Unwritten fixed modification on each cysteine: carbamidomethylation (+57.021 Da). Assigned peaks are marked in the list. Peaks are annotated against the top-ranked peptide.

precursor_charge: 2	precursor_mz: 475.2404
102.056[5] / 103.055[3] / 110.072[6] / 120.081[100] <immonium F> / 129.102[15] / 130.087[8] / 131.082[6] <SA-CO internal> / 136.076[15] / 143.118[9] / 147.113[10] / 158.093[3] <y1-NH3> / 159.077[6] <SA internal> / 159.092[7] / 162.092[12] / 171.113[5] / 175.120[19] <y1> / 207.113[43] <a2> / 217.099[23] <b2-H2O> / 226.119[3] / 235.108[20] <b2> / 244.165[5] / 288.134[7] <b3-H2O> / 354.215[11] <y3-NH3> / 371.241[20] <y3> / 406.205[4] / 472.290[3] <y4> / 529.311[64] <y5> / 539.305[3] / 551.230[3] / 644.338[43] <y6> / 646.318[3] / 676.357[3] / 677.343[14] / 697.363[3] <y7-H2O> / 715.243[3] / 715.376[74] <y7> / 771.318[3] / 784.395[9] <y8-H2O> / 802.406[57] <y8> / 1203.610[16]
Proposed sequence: FSADGTPVR
Est. probability: 99%
Runners-up: nothing close
PTMs: none; Molecular formula: C41H64N12O14; Precursor mass error: -0.3 ppm; Share of listed intensity explained: 77%; Stretches of unproven order: P7-V8

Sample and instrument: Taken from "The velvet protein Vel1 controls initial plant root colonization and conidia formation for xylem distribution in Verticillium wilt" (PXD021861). The sample was prepared from Verticillium dahliae JR2. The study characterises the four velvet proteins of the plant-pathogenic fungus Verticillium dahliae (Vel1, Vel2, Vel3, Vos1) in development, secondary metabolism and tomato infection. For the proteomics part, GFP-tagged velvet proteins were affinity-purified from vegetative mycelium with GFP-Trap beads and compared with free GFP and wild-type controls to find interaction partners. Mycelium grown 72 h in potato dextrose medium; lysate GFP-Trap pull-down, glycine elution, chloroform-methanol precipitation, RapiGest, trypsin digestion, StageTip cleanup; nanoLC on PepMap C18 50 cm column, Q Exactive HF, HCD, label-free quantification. Conditions of this sample: strain: JR2; material: mycelium; medium: potato dextrose medium; time: 72 h growth; extract: GFP-Trap affinity pull-down. Protease used: trypsin. Instrument | Q Exactive HF. Note that fragments of known charge are reported as if singly charged.